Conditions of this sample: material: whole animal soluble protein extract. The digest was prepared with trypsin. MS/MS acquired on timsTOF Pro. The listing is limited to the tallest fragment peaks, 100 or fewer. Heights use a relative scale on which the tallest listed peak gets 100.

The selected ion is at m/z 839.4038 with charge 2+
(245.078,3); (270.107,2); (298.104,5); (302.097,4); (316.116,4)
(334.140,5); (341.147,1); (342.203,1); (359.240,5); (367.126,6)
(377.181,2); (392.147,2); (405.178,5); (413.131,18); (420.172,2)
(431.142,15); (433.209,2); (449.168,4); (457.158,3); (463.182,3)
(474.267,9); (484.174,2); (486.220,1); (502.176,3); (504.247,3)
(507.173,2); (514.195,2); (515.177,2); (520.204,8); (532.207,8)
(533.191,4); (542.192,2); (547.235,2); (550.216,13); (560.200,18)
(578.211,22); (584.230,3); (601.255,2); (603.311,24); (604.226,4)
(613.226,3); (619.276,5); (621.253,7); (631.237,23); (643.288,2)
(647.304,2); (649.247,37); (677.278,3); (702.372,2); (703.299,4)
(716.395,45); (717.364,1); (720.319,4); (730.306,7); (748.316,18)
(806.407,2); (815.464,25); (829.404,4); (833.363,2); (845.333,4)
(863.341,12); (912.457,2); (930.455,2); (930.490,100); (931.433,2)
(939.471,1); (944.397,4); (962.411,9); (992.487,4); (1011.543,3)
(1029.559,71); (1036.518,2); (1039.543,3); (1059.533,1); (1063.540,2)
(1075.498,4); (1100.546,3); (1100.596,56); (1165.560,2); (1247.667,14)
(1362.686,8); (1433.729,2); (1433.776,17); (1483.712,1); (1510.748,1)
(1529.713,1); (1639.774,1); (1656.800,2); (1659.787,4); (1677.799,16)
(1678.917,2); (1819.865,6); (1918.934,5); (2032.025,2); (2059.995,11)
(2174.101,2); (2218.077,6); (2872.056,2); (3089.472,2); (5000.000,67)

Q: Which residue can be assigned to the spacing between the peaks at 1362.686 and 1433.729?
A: The difference is 71.043, which corresponds to alanine (A), residue mass 71.037.

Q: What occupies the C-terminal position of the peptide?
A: Arginine, symbol R.

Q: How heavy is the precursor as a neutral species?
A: 1676.793 Da, calculated as (m/z − 1.00728) × 2.

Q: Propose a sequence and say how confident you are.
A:
1. EDADFAVDVLEDAIR - very strong, 99%

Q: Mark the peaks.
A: b2 = 245.078 | b3-H2O = 298.104 | int. DAD = 302.097 | b3 = 316.116 | int. ADF = 334.140 | int. VLE = 342.203 | y3 = 359.240 | int. ADFA = 405.178 | b4-H2O = 413.131 | b4 = 431.142 | int. DFAV = 433.209 | int. DADF = 449.168 | y4 = 474.267 | a5 = 550.216 | b5-H2O = 560.200 | b5 = 578.211 | y5 = 603.311 | a6 = 621.253 | b6-H2O = 631.237 | b6 = 649.247 | y6 = 716.395 | y13++ = 717.364 | a7 = 720.319 | b7-H2O = 730.306 | b7 = 748.316 | y7 = 815.464 | b8-H2O = 845.333 | b8 = 863.341 | y8 = 930.490 | b9-H2O = 944.397 | b9 = 962.411 | y9-H2O = 1011.543 | y9 = 1029.559 | b10 = 1075.498 | y10 = 1100.596 | y11 = 1247.667 | y12 = 1362.686 | y13 = 1433.729 | p = 1677.799